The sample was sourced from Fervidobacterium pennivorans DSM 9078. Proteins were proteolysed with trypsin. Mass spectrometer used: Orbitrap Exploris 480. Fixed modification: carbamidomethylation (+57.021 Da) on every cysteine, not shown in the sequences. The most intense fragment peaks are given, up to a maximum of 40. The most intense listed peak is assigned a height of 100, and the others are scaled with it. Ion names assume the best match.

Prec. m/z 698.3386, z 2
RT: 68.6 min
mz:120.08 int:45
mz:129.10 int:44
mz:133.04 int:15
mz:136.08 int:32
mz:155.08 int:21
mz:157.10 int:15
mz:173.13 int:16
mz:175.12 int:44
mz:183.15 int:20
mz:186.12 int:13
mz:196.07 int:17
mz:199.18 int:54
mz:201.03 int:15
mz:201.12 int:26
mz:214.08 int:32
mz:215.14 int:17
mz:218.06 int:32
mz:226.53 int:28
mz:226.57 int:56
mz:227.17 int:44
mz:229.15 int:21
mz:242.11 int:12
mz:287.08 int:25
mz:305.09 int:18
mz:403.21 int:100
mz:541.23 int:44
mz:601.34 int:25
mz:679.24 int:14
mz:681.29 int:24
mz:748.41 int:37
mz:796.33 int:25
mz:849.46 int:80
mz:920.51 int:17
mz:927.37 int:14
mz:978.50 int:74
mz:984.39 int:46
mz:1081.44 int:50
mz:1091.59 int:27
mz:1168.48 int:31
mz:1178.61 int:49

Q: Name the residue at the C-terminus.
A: Arginine (R)

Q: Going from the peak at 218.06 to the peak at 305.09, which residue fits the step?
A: The peaks are 87.03 apart, matching serine (S) with residue mass 87.03.

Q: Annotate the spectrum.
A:
849.46	y7
978.50	y8
1178.61	y10
120.08	immonium F
175.12	y1
748.41	y6
218.06	b2
1091.59	y9
601.34	y5
287.08	b3-H2O
305.09	b3
133.04	immonium C(cam)

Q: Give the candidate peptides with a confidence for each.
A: GCSLETFAQNLR
Match probability: 99%

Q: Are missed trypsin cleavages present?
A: It has none.

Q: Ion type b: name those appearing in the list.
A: b2 and b3.